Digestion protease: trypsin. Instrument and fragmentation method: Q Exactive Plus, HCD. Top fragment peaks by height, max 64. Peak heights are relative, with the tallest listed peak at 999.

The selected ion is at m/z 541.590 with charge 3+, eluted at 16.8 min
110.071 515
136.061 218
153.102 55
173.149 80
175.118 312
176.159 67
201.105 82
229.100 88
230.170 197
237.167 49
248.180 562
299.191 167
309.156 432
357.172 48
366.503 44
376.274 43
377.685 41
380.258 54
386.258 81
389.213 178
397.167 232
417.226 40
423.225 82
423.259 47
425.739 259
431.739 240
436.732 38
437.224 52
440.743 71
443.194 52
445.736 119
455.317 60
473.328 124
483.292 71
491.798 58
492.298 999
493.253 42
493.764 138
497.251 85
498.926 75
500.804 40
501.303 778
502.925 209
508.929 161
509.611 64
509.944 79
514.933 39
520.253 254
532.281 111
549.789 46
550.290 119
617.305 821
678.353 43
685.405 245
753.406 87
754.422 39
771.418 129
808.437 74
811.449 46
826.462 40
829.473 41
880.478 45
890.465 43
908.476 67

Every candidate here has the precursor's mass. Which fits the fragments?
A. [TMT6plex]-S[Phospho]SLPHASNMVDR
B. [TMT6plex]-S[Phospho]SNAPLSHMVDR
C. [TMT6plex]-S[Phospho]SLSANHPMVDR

(C)
b and y ions with a match: 4 for A, 4 for B and 7 for C.

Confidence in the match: high, 90%
Next best: [TMT6plex]-SSLS[Phospho]ANHPMVDR | very low, 5%
Interpreted peaks (top candidate): 175.12 = y1, 389.21 = y3, 520.25 = y4, 617.31 = y5, 309.16 = y5(2+), 377.69 = y6(2+), 397.17 = b1, 771.42 = b6-98, 908.48 = b7-98, 508.93 = parent-98(3+), 443.19 = int PMVD, 110.07 = Imm-H, 230.17 = cleaved tag